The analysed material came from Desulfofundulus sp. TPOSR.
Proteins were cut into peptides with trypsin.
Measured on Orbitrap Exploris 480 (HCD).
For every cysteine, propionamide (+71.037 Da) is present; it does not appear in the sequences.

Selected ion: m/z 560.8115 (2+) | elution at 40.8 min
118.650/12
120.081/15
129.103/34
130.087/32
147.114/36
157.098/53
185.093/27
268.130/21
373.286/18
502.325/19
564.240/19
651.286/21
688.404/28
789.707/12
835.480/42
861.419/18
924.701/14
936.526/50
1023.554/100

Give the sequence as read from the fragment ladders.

With m/z 560.8115 and charge 2+, the precursor has a neutral mass of 1119.608 Da.

The y-ion series, read from the C-terminus, with a start of 19.018 (water plus a proton):
y1 147.114: +128.096 = K
y3 373.286: +226.172 = a gap consistent with L/I + L/I
y4 502.325: +129.039 = E
y5 688.404: +186.079 = W
y6 835.480: +147.076 = F
y7 936.526: +101.046 = T
y8 1023.554: +87.028 = S
Final y -> MH+: 97.06 = P

b-ion series, N-terminus onward, starting at 1.007 (a proton):
b2 185.093: +184.086 = a gap that fits P + S (order open)
b ion 861.419: +676.326 = an unresolved gap
MH+ less water exceeds the last b ion by 241.19, corresponding to a gap that fits K + L/I (order open)

From b 861.419, y 373.286 and the neutral mass: 113.08 = L/I
From b 861.419, y 147.114 and the neutral mass: 113.09 = L/I

The peptide that matches is PSTFWELIK, with a calculated mass of 1119.596 Da. The steps do not tell L from I, so the letters chosen there are not shown by the ladders.

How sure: 0.90
Peak labels: 147.114 -> y1, 373.286 -> y3, 502.325 -> y4, 688.404 -> y5, 835.480 -> y6, 936.526 -> y7, 1023.554 -> y8, 185.093 -> b2, 861.419 -> b7, 129.103 -> y1-H2O, 130.087 -> y1-NH3, 268.130 -> b3-H2O, 157.098 -> a2, 120.081 -> imm(F)